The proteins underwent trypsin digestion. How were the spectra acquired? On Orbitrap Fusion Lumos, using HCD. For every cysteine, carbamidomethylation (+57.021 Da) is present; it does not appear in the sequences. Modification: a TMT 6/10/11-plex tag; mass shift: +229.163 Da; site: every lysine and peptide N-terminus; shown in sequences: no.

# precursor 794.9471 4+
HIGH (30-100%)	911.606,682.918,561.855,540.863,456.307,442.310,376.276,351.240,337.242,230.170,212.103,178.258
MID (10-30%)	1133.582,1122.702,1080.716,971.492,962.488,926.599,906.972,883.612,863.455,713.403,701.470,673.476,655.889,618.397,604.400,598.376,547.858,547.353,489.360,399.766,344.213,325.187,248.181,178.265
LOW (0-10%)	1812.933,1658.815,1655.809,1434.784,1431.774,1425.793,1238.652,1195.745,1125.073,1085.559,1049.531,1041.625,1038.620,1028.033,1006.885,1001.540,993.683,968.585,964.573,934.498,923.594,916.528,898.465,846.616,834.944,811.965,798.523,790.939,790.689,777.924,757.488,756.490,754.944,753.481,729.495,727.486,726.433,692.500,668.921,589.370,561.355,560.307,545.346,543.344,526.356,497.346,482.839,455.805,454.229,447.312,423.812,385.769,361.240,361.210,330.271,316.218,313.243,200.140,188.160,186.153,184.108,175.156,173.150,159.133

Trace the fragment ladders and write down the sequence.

Precursor at m/z 794.9471 and 4+, hence neutral mass 3175.759 Da.

From the C-terminus, the y series, with water plus one proton (19.018) as its origin:
y1 376.276: +357.258 = K(+229.16)
y2 489.360: +113.084 = L/I
y3 846.616: +357.256 = K(+229.16)
y4 993.683: +147.067 = F
y5 1080.716: +87.033 = S
y6 1195.745: +115.029 = D
y8 1425.793: +230.048 = maybe D + D
y(n) 1812.933: +387.140 = unidentified residues
Subtracting the last y ion from MH+: 1363.83 = unidentified residues

Take a proton (1.007) as the start and read the b series from the N-terminus:
b1 344.213: +343.206 = N with the terminal +229.16
b2 701.470: +357.257 = K(+229.16)
b3 798.523: +97.053 = P
b4 911.606: +113.083 = L/I
b6 1122.702: +211.096 = possibly N + P (order not shown)

b 1122.702 plus y 1812.933 differs from the neutral mass plus two protons by 242.14 = possibly E + L/I (order not shown)

Result: NKPL(211.096 Da)(242.14 Da)(387.140 Da)(230.048 Da)DSFKLK, incomplete where a mass is shown. L is written for L/I.

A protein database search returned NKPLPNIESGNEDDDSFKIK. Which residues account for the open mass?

PN accounts for the 211.096 gap (calc. 211.096).
IE accounts for the 242.14 gap (calc. 242.127).
SGNE accounts for the 387.140 gap (calc. 387.139).
DD accounts for the 230.048 gap (calc. 230.054).
The peptide's calculated mass is 3175.754 Da.

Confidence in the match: 99%
Assignments:
mz,ion
184.108,int PN-CO
212.103,int PN
230.170,whole tag
316.218,a1
325.187,int LPN
344.213,b1
351.240,b2^2
376.276,y1
399.766,b3^2
423.812,y3^2
454.229,int PNIE
456.307,b4^2
489.360,y2
497.346,y4^2
540.863,y5^2
561.855,b6^2
589.370,y6-H2O^2
598.376,y6^2
618.397,b7^2
655.889,y7^2
673.476,a2
682.918,b8^2
701.470,b2
713.403,y8^2
726.433,b9^2
754.944,b10^2
777.924,y9^2
790.689,parent-NH3^4
790.939,parent-NH3^4+i
798.523,b3
811.965,b11^2
834.944,y10^2
846.616,y3
863.455,y11^2
883.612,a4
898.465,y12-NH3^2
906.972,y12^2
911.606,b4
934.498,b19^3
962.488,y13-H2O^2
971.492,y13^2
993.683,y4
1028.033,y14^2
1080.716,y5
1122.702,b6
1125.073,y16-NH3^2
1133.582,y16^2
1195.745,y6
1238.652,y18^2
1425.793,y8
1812.933,y12